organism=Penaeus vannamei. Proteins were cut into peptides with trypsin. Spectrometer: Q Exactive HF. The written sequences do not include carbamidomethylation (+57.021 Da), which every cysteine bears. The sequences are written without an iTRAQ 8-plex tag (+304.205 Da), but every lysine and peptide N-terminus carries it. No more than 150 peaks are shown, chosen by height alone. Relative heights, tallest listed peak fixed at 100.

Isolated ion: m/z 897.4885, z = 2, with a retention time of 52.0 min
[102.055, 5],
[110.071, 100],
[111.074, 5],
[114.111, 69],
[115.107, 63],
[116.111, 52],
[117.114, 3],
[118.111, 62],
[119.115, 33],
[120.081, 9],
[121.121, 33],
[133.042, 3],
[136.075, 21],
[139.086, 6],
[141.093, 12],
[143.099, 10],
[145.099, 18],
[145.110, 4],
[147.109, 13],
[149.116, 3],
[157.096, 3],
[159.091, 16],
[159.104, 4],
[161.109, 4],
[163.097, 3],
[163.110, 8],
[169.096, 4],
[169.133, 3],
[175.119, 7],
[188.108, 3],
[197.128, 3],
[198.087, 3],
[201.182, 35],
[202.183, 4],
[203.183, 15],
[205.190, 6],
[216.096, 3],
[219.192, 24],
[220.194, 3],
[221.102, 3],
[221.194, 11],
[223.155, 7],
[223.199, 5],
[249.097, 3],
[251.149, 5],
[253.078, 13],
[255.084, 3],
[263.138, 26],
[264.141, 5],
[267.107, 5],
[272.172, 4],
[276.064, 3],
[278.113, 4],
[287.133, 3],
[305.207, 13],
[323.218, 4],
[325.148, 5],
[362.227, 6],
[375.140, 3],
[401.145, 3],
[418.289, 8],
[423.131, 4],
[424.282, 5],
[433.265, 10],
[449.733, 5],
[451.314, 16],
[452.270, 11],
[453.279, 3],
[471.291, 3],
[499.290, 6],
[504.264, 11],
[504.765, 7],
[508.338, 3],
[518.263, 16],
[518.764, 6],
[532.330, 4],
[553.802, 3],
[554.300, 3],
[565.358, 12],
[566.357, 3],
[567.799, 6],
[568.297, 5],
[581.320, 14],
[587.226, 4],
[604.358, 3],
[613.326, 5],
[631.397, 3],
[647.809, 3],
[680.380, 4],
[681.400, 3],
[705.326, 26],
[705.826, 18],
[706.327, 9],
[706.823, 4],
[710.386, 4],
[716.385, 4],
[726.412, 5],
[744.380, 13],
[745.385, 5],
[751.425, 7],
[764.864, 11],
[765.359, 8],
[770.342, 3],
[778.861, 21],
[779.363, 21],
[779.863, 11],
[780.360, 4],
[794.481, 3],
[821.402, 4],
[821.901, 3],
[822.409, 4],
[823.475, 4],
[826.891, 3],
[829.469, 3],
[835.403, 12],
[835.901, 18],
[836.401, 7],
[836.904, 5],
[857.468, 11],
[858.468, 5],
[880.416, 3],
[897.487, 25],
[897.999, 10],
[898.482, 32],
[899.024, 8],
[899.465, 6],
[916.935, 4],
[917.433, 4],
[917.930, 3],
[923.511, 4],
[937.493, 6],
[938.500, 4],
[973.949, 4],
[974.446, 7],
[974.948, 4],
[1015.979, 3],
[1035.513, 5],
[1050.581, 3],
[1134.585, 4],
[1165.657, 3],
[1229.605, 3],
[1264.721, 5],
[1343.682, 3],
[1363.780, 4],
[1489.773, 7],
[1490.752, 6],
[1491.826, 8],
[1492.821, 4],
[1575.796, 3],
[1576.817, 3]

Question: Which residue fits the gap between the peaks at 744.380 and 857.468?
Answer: A difference of 113.088 is observed; it matches leucine or isoleucine (L/I), residue mass 113.084.

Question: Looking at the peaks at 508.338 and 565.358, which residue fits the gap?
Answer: The observed gap, 57.020, agrees with the residue mass of glycine (G), 57.021.

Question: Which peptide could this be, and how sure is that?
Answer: FEYLWADGGK
ID confidence: 99%

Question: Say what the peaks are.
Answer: 114.111 [tag reporter], 115.107 [tag reporter], 118.111 [tag reporter], 116.111 [tag reporter], 119.115 [tag reporter], 121.121 [tag reporter], 897.487 [prec^2], 136.075 [Imm-Y], 159.091 [Imm-W], 451.314 [y1], 581.320 [b2], 744.380 [b3], 565.358 [y3], 857.468 [b4], 452.270 [b1], 751.425 [y5], 937.493 [y6], 745.385 [b3 M+1], 102.055 [Imm-E], 424.282 [a1], 858.468 [b4 M+1], 680.380 [y4], 716.385 [a3], 938.500 [y6 M+1], 566.357 [y3 M+1], 1229.605 [b7], 829.469 [a4], 508.338 [y2], 117.114 [tag reporter], 1050.581 [y7]

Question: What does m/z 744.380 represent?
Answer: m/z 744.380 = b3; the first 3 residues (FEY), charge 1+.

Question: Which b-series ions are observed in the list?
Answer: b1, b2, b3, b4 and b7.

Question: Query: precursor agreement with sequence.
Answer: The calculated m/z comes out at 897.4877, for an error of +0.8 ppm.